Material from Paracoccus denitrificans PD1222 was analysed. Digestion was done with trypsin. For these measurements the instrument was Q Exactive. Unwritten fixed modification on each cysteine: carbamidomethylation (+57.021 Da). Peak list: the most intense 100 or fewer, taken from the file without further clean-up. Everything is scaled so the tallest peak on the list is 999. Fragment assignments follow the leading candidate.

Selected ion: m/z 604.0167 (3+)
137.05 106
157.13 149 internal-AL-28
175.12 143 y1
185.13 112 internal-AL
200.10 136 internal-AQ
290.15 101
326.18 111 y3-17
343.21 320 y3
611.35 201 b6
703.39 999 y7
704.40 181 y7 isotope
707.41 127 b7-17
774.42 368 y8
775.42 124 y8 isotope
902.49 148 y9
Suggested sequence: QNALIAILAQAGGFVPAR
ID confidence: probable
Molecular formula: C82H136N24O22
Theoretical neutral mass: 1809.0261 Da
Precursor error: +1.2 ppm
Explained intensity: 94%
From protein: DNA mismatch repair protein MutS (mutS, A1B095)
Taxon: Paracoccus denitrificans